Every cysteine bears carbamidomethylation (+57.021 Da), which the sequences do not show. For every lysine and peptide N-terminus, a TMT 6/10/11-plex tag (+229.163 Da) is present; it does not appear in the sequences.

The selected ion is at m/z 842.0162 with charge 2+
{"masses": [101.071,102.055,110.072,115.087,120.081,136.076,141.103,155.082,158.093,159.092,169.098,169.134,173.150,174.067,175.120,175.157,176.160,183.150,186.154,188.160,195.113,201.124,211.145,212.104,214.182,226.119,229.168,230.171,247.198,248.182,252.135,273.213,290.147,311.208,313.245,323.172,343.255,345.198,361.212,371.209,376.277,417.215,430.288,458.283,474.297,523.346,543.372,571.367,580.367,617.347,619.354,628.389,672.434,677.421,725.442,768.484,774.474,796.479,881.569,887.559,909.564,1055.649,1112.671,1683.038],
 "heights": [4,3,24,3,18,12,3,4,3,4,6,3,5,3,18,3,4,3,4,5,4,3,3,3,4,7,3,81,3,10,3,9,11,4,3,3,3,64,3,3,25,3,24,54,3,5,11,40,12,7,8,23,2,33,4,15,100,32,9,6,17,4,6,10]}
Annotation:
ion	m/z
Imm-F	120.081
internal PA-CO	141.103
internal GP	155.082
internal PA	169.098
internal LP-CO	183.150
internal PP	195.113
internal LP	211.145
internal GPA	226.119
whole tag	230.171
internal PPG	252.135
b1	345.198
y1	376.277
a2	430.288
b2	458.283
y2	523.346
a3	543.372
b3	571.367
y3	580.367
b4	628.389
y4	677.421
b5	725.442
a6	768.484
y5	774.474
b6	796.479
a7	881.569
y6	887.559
b7	909.564
y8	1055.649
y9	1112.671
precursor	1683.038
Sequence: DLIGPALPPGFK
Confidence: secure, 99%
Could also be: none
PTMs: only the fixed ones
Precursor mass error: +0.3 ppm
Explained intensity: 77%
Backbone bonds with an ion: 11 of 11
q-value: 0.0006
Neutral mass: 1682.018 Da
Order not fixed by the main ion series: none

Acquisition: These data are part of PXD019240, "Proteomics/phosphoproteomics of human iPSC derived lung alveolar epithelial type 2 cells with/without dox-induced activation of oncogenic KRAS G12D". Sample source (organism): Homo sapiens. Sample conditions: strain: iPSC line with NKX2-1 GFP and SFTPC tdTomato reporters; material: iPSC-derived alveolar epithelial type 2 cells; genotype: doxycycline-inducible KRAS G12D in AAVS1; extract: whole proteome; tmt mix: doxycycline vs vehicle. Protein digestion was performed with trypsin. Run on Q Exactive HF-X. The peak lists were processed by MaxQuant, which moves fragments of known charge to their 1+ m/z.